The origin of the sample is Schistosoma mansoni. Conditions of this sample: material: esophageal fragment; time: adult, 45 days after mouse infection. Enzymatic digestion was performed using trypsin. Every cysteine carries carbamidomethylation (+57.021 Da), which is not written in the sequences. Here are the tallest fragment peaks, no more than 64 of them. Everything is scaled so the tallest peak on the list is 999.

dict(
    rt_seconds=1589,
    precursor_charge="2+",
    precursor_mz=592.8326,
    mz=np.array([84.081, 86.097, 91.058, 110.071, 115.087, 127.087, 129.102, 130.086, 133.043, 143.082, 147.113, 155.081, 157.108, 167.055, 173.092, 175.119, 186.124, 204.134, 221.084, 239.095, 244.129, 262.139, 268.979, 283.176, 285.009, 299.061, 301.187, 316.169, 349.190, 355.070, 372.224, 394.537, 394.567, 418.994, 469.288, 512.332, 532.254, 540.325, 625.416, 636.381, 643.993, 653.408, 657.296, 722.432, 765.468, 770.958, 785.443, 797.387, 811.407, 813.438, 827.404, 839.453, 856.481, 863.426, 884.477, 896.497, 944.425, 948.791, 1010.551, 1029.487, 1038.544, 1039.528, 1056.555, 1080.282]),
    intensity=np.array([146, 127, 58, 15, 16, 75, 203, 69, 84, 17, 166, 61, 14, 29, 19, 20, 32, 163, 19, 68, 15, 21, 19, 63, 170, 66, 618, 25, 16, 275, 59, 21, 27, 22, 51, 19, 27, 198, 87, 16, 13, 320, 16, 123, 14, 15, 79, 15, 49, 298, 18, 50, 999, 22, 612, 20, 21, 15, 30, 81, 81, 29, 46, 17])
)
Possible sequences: {"RIAQAICAPGK": "confident, 99%"}
Molecular formula: C50H89N17O14S; Calculated monoisotopic mass: 1183.6496 Da; Precursor mass error: +0.9 ppm; Bond coverage: 7 of 10; From protein: Fructose-bisphosphate aldolase (P53442); Taxon: Schistosoma mansoni
Assignments: 84.081 (immonium K-NH3); 86.097 (immonium L/I); 127.087 (int. PG-CO); 129.102 (y1-H2O+); 130.086 (y1-NH3+); 133.043 (immonium C(cam)); 147.113 (y1+); 155.081 (int. PG); 186.124 (y2-H2O+); 204.134 (y2+); 283.176 (y3-H2O+); 301.187 (y3+); 372.224 (y4+); 469.288 (b4+); 512.332 (a5+); 532.254 (y5+); 540.325 (b5+); 625.416 (a6+); 636.381 (b6-NH3+); 653.408 (b6+); 785.443 (a7+); 813.438 (b7+); 827.404 (y8-NH3+); 856.481 (a8+); 884.477 (b8+); 1010.551 (a10+); 1038.544 (b10+)